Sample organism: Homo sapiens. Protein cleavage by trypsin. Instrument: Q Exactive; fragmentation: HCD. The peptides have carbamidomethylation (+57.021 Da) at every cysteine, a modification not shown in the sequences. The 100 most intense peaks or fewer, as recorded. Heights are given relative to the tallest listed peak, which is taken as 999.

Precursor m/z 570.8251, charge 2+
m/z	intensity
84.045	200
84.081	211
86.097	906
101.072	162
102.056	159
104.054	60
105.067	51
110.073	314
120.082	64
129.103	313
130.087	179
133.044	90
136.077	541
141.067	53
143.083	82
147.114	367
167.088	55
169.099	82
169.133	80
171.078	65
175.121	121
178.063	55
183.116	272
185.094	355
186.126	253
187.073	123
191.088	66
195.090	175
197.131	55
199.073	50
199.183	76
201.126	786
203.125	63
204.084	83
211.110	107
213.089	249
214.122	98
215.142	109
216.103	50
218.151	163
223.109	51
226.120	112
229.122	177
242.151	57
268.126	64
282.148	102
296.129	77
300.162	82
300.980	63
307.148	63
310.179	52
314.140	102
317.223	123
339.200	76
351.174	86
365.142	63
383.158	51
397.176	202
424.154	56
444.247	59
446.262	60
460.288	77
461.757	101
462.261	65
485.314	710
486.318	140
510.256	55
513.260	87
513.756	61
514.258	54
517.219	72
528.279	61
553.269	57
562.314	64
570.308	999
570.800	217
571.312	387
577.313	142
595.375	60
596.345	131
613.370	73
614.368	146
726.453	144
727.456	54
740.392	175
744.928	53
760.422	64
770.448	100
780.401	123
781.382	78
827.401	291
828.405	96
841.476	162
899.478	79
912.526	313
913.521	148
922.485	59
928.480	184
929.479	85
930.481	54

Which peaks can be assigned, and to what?
86.097  immonium L/I
201.126  a2+
485.314  y4+
147.114  y1+
129.103  y1-H2O+
912.526  y8+
84.081  immonium K-NH3
397.176  b4-H2O+
84.045  immonium E-H2O
130.087  y1-NH3+
229.122  b2+
841.476  y7+
101.072  immonium Q
102.056  a1+
913.521  y8+ isotope
726.453  y6+
486.318  y4+ isotope
596.345  y5-NH3+
211.110  b2-H2O+
282.148  b3-H2O+
300.162  b3+
613.370  y5+
562.314  precursor-NH3++
528.279  b5+
510.256  b5-H2O+
727.456  y6+ isotope

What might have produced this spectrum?
EVADLQPQLK, 99%